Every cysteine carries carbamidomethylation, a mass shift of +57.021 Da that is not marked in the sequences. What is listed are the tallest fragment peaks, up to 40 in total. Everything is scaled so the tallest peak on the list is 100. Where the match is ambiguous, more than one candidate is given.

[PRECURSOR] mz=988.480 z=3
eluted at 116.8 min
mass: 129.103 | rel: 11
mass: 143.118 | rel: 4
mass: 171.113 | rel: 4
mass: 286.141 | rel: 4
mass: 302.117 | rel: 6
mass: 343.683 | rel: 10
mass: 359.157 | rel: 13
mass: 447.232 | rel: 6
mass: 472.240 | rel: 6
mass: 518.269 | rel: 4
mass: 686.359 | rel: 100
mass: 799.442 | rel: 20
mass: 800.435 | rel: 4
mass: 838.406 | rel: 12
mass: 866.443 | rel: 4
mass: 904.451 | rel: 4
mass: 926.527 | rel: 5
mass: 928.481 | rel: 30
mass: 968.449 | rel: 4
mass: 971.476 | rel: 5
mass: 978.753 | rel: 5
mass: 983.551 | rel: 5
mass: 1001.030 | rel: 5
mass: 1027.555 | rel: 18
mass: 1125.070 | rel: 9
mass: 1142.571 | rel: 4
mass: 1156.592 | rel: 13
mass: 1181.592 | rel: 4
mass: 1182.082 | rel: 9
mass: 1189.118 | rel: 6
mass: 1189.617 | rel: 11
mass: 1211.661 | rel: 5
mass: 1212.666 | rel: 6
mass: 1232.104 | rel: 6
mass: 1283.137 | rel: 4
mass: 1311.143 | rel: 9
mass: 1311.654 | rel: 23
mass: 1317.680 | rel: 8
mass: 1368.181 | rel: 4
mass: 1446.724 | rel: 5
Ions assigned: {"447.232": "y4", "518.269": "y5", "686.359": "y7", "343.683": "y7(2+)", "799.442": "y8", "928.481": "y9", "1027.555": "y10", "1156.592": "y11", "904.451": "b8", "1189.617": "b11", "1317.680": "b12", "1446.724": "b13", "838.406": "b15(2+)", "968.449": "b17(2+)", "302.117": "b3-H2O"}
Candidates, best first:
1. MSTVSELRITAQENDMEVELPAAANSR at M+1 90%
PTMs: none | Molecular formula: C121H204N36O46S2 | Calculated mass: 2961.4172 Da | Share of listed intensity explained: 61% | Backbone bonds with an ion: 12 of 26 | Protein match: Kinesin-like protein KIF2C (KIF2C, Q99661) | Neutral mass: 2962.418 Da (M+1 peak) | Stretches of unproven order: M1-R8, I9-A11, N14-D15, P21-A22, A24-R27

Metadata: Sample origin: Homo sapiens. Experimental condition: strain: K562; material: cytoplasmic fraction; extract: total protein; method: nanoLC-MS/MS Q Exactive Plus, data-dependent. The digest was prepared with trypsin. Ions fragmented via HCD.